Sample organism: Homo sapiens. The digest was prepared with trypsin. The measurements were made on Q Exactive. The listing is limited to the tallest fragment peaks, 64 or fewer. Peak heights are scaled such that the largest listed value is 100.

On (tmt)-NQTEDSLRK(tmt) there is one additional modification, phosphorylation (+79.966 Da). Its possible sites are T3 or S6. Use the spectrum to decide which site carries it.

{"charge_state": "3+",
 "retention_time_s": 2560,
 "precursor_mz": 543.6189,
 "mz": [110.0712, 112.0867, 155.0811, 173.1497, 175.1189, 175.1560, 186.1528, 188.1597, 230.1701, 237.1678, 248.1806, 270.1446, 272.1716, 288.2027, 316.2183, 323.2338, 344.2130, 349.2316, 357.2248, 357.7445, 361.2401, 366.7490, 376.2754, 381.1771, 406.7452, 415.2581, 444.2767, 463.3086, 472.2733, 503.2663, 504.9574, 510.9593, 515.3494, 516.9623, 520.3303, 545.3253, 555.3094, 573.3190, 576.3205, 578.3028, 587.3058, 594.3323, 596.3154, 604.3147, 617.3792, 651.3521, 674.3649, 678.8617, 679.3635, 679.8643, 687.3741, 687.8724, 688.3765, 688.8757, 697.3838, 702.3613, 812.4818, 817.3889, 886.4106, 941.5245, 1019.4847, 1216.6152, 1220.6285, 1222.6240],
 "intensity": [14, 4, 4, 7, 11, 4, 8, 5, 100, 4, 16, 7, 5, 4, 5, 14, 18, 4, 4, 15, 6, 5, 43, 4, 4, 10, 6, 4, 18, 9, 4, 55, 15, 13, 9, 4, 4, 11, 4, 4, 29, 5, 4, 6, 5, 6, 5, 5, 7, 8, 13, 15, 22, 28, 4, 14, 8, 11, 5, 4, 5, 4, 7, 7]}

It is on S6, making the peptide (tmt)-NQTEDS(ph)LRK(tmt). Supporting ion data: b(3) at 573.3190, b(4) at 702.3613 and b(5) at 817.3889. Fit: S6, not T3.

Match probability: 99%
Fragment matches: 112.0867 (R-NH3 immonium) | 230.1701 (cleaved tag) | 316.2183 (a(1)) | 323.2338 (y(3)^2+) | 344.2130 (b(1)) | 357.7445 (y(4)-H3PO4^2+) | 376.2754 (y(1)) | 415.2581 (y(5)-H3PO4^2+) | 444.2767 (a(2)) | 472.2733 (b(2)) | 510.9593 (parent-H3PO4^3+) | 515.3494 (y(2)-NH3) | 545.3253 (a(3)) | 555.3094 (b(3)-H2O) | 573.3190 (b(3)) | 578.3028 (b(8)-H3PO4^2+) | 594.3323 (y(8)-H3PO4^2+) | 674.3649 (a(4)) | 702.3613 (b(4)) | 817.3889 (b(5)) | 886.4106 (b(6)-H3PO4)